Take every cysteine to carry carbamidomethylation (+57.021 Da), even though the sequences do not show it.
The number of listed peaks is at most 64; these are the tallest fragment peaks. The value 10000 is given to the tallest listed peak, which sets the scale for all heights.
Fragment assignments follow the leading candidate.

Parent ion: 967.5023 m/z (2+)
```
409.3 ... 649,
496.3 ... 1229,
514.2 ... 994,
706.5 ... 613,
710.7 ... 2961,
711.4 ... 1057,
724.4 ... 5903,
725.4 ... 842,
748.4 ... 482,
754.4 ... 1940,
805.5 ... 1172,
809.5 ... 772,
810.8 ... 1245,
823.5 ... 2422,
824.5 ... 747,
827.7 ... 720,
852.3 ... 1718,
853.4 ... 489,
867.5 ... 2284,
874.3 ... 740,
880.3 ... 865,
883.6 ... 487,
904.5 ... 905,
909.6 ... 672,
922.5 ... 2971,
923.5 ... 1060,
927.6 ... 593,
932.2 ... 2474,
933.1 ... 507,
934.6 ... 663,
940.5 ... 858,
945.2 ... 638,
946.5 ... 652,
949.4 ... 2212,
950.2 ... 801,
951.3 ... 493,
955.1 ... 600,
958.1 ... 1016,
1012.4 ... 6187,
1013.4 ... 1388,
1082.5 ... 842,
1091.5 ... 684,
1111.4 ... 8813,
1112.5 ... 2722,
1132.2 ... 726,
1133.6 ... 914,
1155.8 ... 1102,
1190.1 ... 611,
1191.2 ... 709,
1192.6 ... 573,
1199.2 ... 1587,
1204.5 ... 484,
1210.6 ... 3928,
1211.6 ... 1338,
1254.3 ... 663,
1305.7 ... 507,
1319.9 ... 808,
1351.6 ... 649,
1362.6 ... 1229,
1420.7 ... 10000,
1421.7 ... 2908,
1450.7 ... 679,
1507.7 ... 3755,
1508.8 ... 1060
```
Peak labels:
852.3: y7
1012.4: y8
1111.4: y9
1210.6: y10
1420.7: y12
1507.7: y13
754.4: y13 2+
810.8: y14 2+
867.5: y15 2+
514.2: b5
823.5: b8
922.5: b9
1082.5: b10
1305.7: y11-H2O
496.3: b5-H2O
805.5: b8-H2O
904.5: b9-H2O
1192.6: b11-H2O
724.4: b7 or y6
824.5: b8 13C
853.4: y7 13C
923.5: b9 13C
1013.4: y8 13C
1112.5: y9 13C
1211.6: y10 13C
1421.7: y12 13C
Peptide candidates:
- EALLSPLVVCQPSMSFR | 90%
Modifications: only the fixed ones | Monoisotopic mass: 1932.9801 Da | Matched intensity: 66% | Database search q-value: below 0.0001 | Observed mass: 1932.990 Da | Order not fixed by the main ion series: E1-A2, P6-L7, Q11-R17

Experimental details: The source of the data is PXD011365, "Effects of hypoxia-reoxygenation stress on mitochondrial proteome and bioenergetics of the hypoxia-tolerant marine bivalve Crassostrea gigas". The sample analysed here came from Magallana gigas. Conditions of this sample: material: gill mitochondria; extract: phosphoprotein-enriched mitochondrial proteins. Enzymatic digestion was performed using trypsin. Fragment tolerance: 0.5 m/z.